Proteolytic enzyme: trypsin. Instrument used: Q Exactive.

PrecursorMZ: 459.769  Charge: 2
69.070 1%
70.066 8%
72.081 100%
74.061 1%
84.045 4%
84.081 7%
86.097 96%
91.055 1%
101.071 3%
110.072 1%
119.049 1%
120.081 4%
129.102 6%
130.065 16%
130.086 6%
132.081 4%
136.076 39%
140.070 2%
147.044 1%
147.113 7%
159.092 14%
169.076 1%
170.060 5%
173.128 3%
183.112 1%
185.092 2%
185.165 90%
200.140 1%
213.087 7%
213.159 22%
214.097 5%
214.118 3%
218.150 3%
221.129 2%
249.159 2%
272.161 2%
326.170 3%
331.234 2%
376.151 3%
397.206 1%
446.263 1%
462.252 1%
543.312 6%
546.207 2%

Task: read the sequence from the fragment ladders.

Since the precursor at m/z 459.769 has charge 2+, its neutral mass is 917.523 Da.

y fragments, read from the C-terminus, starting with one water and one proton (19.018):
y1 147.113: +128.095 = K
y2 218.150: +71.037 = A
y3 331.234: +113.084 = L/I
y4 446.263: +115.029 = D
y5 543.312: +97.049 = P
Delta (MH+ - last y): 375.22 = unidentified residues

Result: [gap 375.22]PDLAK, incomplete where a mass is shown. L is written for L/I.

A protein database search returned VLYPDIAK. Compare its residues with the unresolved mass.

375.22 = VLY (calculated 375.216)
Peptide mass: 917.522 Da (calculated).

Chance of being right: 0.99
Peak labels:
  72.081 V immonium
  86.097 L/I immonium
  185.165 a2
  136.076 Y immonium
  213.159 b2
  70.066 P immonium
  147.113 y1
  84.081 K-NH3 immonium
  213.087 internal PD
  129.102 y1-H2O
  543.312 y5
  130.086 y1-NH3
  326.170 internal PDI
  218.150 y2
  376.151 internal YPD
  331.234 y3
  185.092 internal PD-CO
  272.161 y5^2
  397.206 internal PDIA
  200.140 y2-H2O
  446.263 y4